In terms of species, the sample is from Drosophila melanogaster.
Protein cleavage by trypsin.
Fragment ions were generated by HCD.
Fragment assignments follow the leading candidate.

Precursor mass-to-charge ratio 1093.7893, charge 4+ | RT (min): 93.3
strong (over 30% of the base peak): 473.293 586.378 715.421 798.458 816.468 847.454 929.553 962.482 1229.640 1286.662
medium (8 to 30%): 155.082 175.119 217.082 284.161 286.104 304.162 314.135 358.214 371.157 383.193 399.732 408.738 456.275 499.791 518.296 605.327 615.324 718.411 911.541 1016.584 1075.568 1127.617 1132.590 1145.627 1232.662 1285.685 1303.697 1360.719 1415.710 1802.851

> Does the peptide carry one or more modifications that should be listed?
Yes. Present: a TMT 6/10/11-plex tag on the N-terminus.

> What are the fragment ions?
155.082	int GP
175.119	y1
217.082	int SE
304.162	y2
314.135	int PTD
371.157	int GPTD
383.193	int PGLD
473.293	b3
518.296	y4
586.378	b4
605.327	y5
615.324	y11(2+)
715.421	b5
718.411	y6
798.458	b6-H2O
816.468	b6
847.454	y7
911.541	b7-H2O
929.553	b7
962.482	y8
1016.584	b8
1075.568	y9
1127.617	b9-H2O
1132.590	y10
1145.627	b9
1229.640	y11
1232.662	b10
1285.685	b11-H2O
1286.662	y12
1303.697	b11
1360.719	b12
1415.710	y13
1802.851	y17

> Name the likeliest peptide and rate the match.
(tmt)-TAALETLSESAGPTDLENELANLNGSEEGPGLDELSTLER - near certain